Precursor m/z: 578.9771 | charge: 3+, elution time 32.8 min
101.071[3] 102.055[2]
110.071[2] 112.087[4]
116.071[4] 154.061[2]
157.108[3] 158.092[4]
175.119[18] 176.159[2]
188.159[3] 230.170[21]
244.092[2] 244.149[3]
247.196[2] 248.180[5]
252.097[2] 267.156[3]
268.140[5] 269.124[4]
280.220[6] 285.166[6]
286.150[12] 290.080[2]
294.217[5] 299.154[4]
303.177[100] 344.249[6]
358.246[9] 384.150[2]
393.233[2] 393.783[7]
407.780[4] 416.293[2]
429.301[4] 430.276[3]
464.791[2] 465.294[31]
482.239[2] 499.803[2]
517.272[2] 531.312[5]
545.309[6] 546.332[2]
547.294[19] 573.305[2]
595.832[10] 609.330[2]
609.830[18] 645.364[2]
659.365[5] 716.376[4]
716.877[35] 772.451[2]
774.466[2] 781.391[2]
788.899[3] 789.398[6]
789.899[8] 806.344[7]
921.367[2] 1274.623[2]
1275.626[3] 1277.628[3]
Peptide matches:
1. (+229.16)-K(+229.16)QVN(+0.98)C(+57.02)EVDQR (firm, 99%)
Modified residues: a TMT 6/10/11-plex tag on the N-terminus, a TMT 6/10/11-plex tag on K1, deamidation on N4 and carbamidomethylation on C5; Intensity explained: 66%; Bond coverage: 9 of 9; Source protein: Acetyl-CoA carboxylase 1 (Acaca, Q5SWU9); Protein positions: 1337-1346; Neutral mass: 1733.909 Da
Peak assignments:
101.071  immonium Q
102.055  immonium E
112.087  immonium R-17
157.108  y1-18
158.092  y1-17
175.119  y1
230.170  tag ion
244.092  int(DQ)
285.166  y2-18
286.150  y2-17
290.080  int(C(+57.02)E)
294.217  b1^2+
303.177  y2
358.246  b2^2+
407.780  b3^2+
465.294  b4^2+
517.272  y4
545.309  b5^2+
573.305  precursor-17^3+
609.830  b6^2+
659.365  b7^2+
716.877  b8^2+
806.344  y6
921.367  y7

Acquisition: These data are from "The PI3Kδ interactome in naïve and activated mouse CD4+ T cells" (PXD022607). Biological source: Mus musculus. Digestion of the proteins employed trypsin. Fragmentation: HCD; instrument: Q Exactive Plus.